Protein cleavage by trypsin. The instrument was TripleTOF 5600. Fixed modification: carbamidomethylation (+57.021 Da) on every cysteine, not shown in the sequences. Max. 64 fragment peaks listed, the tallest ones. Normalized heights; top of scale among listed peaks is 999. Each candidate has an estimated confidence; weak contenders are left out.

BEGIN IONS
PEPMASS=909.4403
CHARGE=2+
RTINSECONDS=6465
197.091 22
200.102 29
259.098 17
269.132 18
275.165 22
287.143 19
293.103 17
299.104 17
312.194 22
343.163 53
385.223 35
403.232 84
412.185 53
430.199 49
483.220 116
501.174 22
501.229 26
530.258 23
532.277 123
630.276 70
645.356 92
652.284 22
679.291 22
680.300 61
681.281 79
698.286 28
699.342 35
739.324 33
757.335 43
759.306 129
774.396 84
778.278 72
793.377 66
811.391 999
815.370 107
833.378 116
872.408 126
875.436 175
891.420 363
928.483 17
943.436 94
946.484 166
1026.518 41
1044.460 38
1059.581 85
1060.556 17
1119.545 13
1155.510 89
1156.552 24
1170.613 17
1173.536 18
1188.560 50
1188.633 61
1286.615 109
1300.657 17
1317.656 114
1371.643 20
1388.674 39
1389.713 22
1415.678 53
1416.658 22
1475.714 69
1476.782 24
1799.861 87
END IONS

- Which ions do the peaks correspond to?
  y3 +QQK (403.232), y4 +E (532.277), y5 +L (645.356), y6 +E (774.396), y7 +T (875.436), y8 +A (946.484), y9 +L (1059.581), y10 +E (1188.633), y11 +E (1317.656), y12 +A (1388.674), y13 +S (1475.714), b3 +[+42.0106]-TAQ (343.163), b4 +S (430.199), b5 +A (501.229), b6 +E (630.276), b7 +E (759.306), b8 +L (872.408), b9 +A (943.436), b11 +TE (1173.536), b12 +L (1286.615), b13 +E (1415.678), y3-H2O (385.223), y8-H2O (928.483), y10-H2O (1170.613), y12-NH3 (1371.643), y14-H2O²⁺ (793.377), b2-H2O (197.091), b4-H2O (412.185), b5-H2O (483.220), b11-H2O (1155.510), internal AQ (200.102)

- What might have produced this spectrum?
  {"[+42.0106]-TAQSAEELATELEQQK": "99%"}